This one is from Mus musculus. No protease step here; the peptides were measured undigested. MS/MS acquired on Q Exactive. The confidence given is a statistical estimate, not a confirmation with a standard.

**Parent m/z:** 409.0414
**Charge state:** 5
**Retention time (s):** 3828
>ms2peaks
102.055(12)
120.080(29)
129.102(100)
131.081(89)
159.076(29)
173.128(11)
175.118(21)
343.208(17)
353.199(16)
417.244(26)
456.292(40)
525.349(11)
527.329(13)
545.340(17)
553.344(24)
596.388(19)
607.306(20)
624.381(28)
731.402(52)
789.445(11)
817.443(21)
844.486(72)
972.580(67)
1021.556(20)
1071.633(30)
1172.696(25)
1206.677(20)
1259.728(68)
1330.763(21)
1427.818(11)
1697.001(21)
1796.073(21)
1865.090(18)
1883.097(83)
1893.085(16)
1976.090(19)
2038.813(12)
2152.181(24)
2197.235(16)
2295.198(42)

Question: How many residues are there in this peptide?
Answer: Length: 19 residues.

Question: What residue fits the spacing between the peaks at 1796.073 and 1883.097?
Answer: Delta = 87.024; match: serine (S) (residue mass 87.032).

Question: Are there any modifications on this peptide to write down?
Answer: No modifications to list.

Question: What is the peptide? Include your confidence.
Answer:
* SASVRLPASTVKLGEKLER	0.99

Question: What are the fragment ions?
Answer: 175.118 y1 +R, 417.244 y3 +LE, 545.340 y4 +K, 731.402 y6 +GE, 844.486 y7 +L, 972.580 y8 +K, 1172.696 y10 +TV, 1259.728 y11 +S, 1330.763 y12 +A, 1427.818 y13 +P, 1697.001 y15 +RL, 1796.073 y16 +V, 1883.097 y17 +S, 159.076 b2 +SA, 527.329 y4-H2O, 1865.090 y17-H2O, 131.081 a2, 343.208 internal SVR, 456.292 internal SVRL, 102.055 imm(E)

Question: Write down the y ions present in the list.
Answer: y1, y3, y4, y6, y7, y8, y10, y11, y12, y13, y15, y16 and y17.